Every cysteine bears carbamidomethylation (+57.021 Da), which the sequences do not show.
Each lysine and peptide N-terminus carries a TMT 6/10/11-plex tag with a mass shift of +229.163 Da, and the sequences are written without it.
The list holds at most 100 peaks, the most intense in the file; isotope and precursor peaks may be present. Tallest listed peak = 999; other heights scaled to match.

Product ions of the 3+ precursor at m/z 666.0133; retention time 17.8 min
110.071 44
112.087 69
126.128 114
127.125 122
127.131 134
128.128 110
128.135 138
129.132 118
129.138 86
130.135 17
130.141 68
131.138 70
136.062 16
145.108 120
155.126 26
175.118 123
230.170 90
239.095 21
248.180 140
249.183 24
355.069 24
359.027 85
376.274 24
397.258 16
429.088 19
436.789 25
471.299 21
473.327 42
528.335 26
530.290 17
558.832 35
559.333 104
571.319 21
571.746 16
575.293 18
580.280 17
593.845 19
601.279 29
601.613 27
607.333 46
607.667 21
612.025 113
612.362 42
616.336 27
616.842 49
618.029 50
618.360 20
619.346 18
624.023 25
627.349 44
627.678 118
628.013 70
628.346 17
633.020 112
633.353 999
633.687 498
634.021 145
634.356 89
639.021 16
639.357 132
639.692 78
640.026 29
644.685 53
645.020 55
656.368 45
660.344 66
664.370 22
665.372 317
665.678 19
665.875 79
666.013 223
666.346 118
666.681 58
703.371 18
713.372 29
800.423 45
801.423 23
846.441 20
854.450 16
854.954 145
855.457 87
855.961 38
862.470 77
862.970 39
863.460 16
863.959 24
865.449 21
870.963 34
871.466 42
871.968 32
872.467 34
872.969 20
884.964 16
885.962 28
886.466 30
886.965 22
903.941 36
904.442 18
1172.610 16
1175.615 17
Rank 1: RKES(ph)EGAEAPLDR, probability 98%
Modified residues: phosphorylation on S4 | Mass error: -0.6 ppm | Bond coverage: 3 of 12 | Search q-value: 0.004 | Measured neutral mass: 1995.018 Da
Peak labels: imm(R-NH3) = 112.087 | reporter = 126.128 | reporter = 127.125 | reporter = 127.131 | reporter = 128.128 | reporter = 128.135 | reporter = 129.132 | reporter = 129.138 | reporter = 130.135 | reporter = 130.141 | reporter = 131.138 | y1 = 175.118 | tag ion = 230.170 | b3²⁺ = 436.789 | b4-H3PO4²⁺ = 471.299 | y5 = 571.319 | precursor-H3PO4³⁺ = 633.353 | precursor-H3PO4³⁺ M+1 = 633.687 | precursor-H3PO4³⁺ M+2 = 634.021 | precursor-H3PO4³⁺ M+3 = 634.356 | precursor-NH3³⁺ = 660.344 | b8-H3PO4²⁺ = 664.370 | precursor³⁺ = 666.013 | precursor³⁺ M+1 = 666.346 | precursor³⁺ M+2 = 666.681 | b12-H3PO4²⁺ = 862.470 | b12-H3PO4²⁺ M+1 = 862.970

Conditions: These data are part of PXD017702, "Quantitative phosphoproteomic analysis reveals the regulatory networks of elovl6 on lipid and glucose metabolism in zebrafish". The sample under study is from Danio rerio. Liver lysis in 8 M urea, trypsin digestion, TMT labelling and pooling, high-pH reverse-phase fractionation into 6 fractions, IMAC phosphopeptide enrichment; nanoLC (EASY-nLC 1000) Q Exactive Plus DDA, HCD. enzyme=trypsin. Instrument used: Q Exactive Plus. Fragmentation used: HCD.